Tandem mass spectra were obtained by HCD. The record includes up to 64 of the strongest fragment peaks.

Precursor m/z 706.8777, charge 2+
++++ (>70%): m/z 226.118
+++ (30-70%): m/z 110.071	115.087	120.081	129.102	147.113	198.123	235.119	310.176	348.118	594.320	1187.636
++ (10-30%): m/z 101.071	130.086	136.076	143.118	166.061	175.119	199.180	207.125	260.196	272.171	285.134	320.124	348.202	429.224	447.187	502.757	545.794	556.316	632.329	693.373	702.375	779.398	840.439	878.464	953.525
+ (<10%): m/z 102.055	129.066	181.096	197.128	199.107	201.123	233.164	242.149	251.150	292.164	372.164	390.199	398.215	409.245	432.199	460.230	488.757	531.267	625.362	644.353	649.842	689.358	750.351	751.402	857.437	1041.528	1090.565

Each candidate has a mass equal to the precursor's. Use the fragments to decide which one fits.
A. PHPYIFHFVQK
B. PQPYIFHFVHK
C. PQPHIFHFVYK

C. b and y ions matched to peaks: 2 for A, 6 for B and 15 for C.

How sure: 99%
What each peak is: 101.07 is imm(Q), 110.07 is imm(H), 120.08 is imm(F), 129.10 is y1-H2O, 130.09 is y1-NH3, 136.08 is imm(Y), 147.11 is y1, 198.12 is a2, 207.13 is internal-PH-CO, 226.12 is b2, 235.12 is internal-PH, 251.15 is internal-HI, 285.13 is internal-FH, 292.16 is y2-H2O, 310.18 is y2, 348.20 is internal-PHI, 398.22 is internal-HIF, 409.25 is y3, 429.22 is b7 2+, 432.20 is internal-FHF, 460.23 is b4, 502.76 is b8 2+, 531.27 is internal-FHFV, 545.79 is y8 2+, 556.32 is y4, 594.32 is y9 2+, 632.33 is internal-PHIFH, 649.84 is y10-NH3 2+, 693.37 is y5, 702.38 is b6-H2O, 779.40 is internal-PHIFHF, 840.44 is y6, 857.44 is b7, 953.53 is y7, 1187.64 is y9